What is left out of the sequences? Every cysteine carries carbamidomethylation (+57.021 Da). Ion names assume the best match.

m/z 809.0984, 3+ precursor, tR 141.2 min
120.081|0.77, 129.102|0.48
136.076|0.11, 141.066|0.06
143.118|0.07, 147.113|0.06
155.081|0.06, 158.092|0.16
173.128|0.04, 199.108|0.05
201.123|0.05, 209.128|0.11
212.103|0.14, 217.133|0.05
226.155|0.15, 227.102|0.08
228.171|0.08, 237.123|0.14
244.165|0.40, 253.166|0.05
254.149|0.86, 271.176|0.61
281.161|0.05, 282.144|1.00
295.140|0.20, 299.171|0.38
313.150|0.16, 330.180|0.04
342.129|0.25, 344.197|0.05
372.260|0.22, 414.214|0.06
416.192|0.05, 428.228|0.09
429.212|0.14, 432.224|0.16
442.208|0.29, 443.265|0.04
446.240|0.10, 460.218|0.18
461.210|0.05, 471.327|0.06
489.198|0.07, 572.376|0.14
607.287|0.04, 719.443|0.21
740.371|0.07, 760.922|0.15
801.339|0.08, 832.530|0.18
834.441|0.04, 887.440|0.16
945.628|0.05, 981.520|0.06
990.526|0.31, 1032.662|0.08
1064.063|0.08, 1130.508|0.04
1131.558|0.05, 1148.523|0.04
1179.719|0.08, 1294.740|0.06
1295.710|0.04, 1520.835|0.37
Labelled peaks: no ion series assigned
Putative peptide: unknown
Neutral mass: 2424.273 Da

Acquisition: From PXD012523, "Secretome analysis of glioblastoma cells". Sample origin: Homo sapiens. Sample details: strain: LN308 glioblastoma cell line; material: conditioned medium (secretome); medium: serum-free DMEM; extract: ethanol-precipitated proteins, tryptic digest. For digestion, trypsin was used. Acquisition details: instrument Q Exactive, fragmentation HCD.